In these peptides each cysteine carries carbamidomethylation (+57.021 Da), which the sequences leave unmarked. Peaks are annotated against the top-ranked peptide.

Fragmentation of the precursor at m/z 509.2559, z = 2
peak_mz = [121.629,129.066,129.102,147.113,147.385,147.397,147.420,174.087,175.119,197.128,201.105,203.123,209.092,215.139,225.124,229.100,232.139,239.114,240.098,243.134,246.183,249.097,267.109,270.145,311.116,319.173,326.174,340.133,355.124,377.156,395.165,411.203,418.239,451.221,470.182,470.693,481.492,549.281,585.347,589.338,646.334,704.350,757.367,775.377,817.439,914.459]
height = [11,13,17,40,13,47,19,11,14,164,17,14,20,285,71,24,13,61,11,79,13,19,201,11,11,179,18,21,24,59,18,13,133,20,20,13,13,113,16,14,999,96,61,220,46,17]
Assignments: y(1) +R at 175.119 | y(2) +G at 232.139 | y(3) +S at 319.173 | y(4) +V at 418.239 | y(5) +M at 549.281 | y(6) +P at 646.334 | y(7) +E at 775.377 | b(2) +EI at 243.134 | y(7)-18 at 757.367 | b(2)-18 at 225.124 | b(4)-18 at 451.221 | a(2) at 215.139 | PM-28 internal at 201.105 | PM internal at 229.100
Top candidate: EIEPMVSGR [99%]
Monoisotopic mass: 1016.4961 Da | Precursor error: +1.1 ppm | Backbone bonds with an ion: 7 of 8 | Protein: N-alpha-acetyltransferase 16, NatA auxiliary subunit-like (LOC113500220, A0A7E5W959) | Order not fixed by the main ion series: E1-I2

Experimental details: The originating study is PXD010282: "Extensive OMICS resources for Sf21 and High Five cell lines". Organisms in this study: Spodoptera frugiperda and Trichoplusia ni. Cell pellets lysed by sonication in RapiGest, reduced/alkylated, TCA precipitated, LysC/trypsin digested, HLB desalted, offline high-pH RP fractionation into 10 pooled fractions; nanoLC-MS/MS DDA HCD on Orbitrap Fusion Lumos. Experimental condition: strain: High Five; material: cells; extract: tryptic peptides, high pH reversed-phase prefractionated; method: MaxQuant Andromeda peak list, HCD FTMS. Enzymatic digestion was performed using trypsin. Fragment m/z values are singly charged equivalents where a charge could be assigned, and as recorded otherwise.